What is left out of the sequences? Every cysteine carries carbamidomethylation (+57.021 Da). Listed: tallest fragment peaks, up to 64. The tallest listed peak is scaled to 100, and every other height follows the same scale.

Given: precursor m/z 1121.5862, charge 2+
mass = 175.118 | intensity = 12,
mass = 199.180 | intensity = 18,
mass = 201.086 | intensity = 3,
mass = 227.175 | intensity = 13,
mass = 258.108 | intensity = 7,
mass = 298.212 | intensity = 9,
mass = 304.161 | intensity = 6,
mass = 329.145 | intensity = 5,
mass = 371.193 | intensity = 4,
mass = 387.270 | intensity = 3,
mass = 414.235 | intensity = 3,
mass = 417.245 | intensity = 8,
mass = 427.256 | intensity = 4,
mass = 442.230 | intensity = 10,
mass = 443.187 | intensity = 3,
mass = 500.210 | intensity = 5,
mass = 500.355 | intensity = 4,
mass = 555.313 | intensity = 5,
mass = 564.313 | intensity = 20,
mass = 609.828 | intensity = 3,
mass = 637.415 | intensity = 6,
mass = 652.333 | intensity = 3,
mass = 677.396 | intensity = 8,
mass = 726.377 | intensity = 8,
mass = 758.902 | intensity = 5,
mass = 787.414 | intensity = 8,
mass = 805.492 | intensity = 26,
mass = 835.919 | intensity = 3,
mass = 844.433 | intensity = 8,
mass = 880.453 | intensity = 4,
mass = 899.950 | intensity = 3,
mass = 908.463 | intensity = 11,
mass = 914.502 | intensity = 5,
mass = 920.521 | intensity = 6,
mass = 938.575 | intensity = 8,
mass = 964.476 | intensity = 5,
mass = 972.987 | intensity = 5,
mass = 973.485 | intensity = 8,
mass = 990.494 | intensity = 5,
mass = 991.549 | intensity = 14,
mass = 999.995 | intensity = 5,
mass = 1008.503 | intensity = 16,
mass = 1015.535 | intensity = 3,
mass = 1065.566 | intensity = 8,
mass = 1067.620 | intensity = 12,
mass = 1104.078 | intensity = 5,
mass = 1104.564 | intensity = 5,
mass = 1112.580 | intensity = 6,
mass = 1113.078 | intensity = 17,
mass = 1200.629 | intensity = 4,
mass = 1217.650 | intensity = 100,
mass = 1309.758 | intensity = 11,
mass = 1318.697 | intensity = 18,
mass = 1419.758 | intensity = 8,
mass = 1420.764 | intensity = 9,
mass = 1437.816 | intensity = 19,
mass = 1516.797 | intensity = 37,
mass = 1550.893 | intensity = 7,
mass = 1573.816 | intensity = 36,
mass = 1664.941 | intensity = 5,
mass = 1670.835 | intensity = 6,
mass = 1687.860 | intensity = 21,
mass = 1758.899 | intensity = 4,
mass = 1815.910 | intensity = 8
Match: IIAEGANGPTTPEADKIFLER, 99%
Formula: C99H160N26O33 | Theoretical neutral mass: 2241.1641 Da | Precursor mass error: -2.8 ppm | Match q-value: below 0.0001 | Observed mass: 2241.158 Da | Stretches of unproven order: P9-T10, P12-E13
Fragment ions:
m/z 175.118: y1
m/z 199.180: a2
m/z 201.086: internal AE
m/z 227.175: b2
m/z 258.108: internal AEG
m/z 298.212: b3
m/z 304.161: y2
m/z 329.145: internal AEGA
m/z 371.193: internal IAEG
m/z 417.245: y3
m/z 427.256: b4
m/z 555.313: b6
m/z 564.313: y4
m/z 652.333: b7-NH3
m/z 677.396: y5
m/z 726.377: b8
m/z 758.902: y13(2+)
m/z 787.414: y14(2+)
m/z 805.492: y6
m/z 835.919: y15-NH3(2+)
m/z 844.433: y15(2+)
m/z 899.950: y17-NH3(2+)
m/z 908.463: y17(2+)
m/z 920.521: y7
m/z 964.476: y18-NH3(2+)
m/z 972.987: y18(2+)
m/z 973.485: y18(2+)+i
m/z 991.549: y8
m/z 999.995: y19-NH3(2+)
m/z 1008.503: y19(2+)
m/z 1104.564: b12-H2O
m/z 1112.580: prec-H2O(2+)
m/z 1113.078: prec-NH3(2+)
m/z 1200.629: y10-NH3
m/z 1217.650: y10
m/z 1318.697: y11
m/z 1516.797: y13
m/z 1573.816: y14
m/z 1670.835: y15-NH3
m/z 1687.860: y15
m/z 1758.899: y16
m/z 1815.910: y17

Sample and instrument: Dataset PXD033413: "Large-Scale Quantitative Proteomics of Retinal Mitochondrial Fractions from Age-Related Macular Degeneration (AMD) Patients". The sample analysed here came from Homo sapiens. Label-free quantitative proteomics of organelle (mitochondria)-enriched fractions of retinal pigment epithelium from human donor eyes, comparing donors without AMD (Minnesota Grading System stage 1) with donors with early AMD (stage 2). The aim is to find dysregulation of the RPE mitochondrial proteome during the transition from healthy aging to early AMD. Proteolysis was carried out with trypsin. Note that the instrument was Orbitrap Fusion Lumos.